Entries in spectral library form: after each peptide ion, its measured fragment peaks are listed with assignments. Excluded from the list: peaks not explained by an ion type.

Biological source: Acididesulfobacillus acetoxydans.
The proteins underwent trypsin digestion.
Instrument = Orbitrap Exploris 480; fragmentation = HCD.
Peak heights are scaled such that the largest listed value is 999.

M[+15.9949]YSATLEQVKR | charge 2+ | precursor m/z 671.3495
136.076[37][Y immonium] 175.120[194][y1+] 247.109[101][b2-CH4SO+] 283.113[727][a2+] 303.215[78][y2+] 311.108[403][b2+]
334.141[75][b3-CH4SO+] 380.129[87][b3-H2O+] 398.140[197][b3+] 402.283[65][y3+] 405.179[25][b4-CH4SO+] 437.265[37][y7++]
451.165[59][b4-H2O+] 469.177[25][b4+] 472.783[40][y8++] 507.293[75][y9-H2O++] 516.299[136][y9++] 530.345[156][y4+]
552.215[53][b5-H2O+] 570.227[22][b5+] 597.835[44][y10++] 659.387[302][y5+] 662.344[121][precursor-H2O++] 665.299[19][b6-H2O+]
772.472[341][y6+] 856.496[27][y7-NH3+] 873.520[543][y7+] 926.548[21][y8-H2O+] 927.534[27][y8-NH3+] 944.559[552][y8+]
1013.580[97][y9-H2O+] 1031.591[999][y9+] 1194.654[145][y10+]
Confidence: 0.99

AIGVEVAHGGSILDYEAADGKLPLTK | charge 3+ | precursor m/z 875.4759
129.103[299][y1-H2O+] 130.087[101][y1-NH3+] 136.076[588][Y immonium] 147.113[193][y1+] 157.134[672][a2+] 185.129[292][b2+]
242.151[358][b3+] 248.162[323][y2+] 293.114[128][internal YE] 313.226[218][a4+] 341.220[128][b4+] 408.142[80][internal DYE]
436.269[83][y8++] 458.300[999][y4+] 470.262[137][b5+] 471.788[146][y9++] 507.305[256][y10++] 569.333[88][b6+]
571.386[210][y5+] 640.371[83][b7+] 653.358[201][y12++] 660.355[313][b14++] 710.876[85][y13++] 756.504[384][y7+]
777.429[164][b8+] 806.407[90][b16++] 869.803[110][precursor-NH3+++] 871.533[413][y8+] 924.494[218][y18++] 942.567[575][y9+]
978.506[206][b11+] 993.025[345][y19++] 1013.605[647][y10+] 1027.510[84][b21++] 1028.546[318][y20++] 1073.576[131][b12-H2O+]
1078.091[130][y21++] 1084.071[145][b22++] 1091.591[230][b12+] 1134.083[92][y22-NH3++] 1204.673[186][b13+] 1220.641[211][y24++]
1305.715[162][y12+] 1319.702[529][b14+] 1420.747[147][y13+] 1482.765[103][b15+] 1611.805[91][b16+]
Confidence: 0.99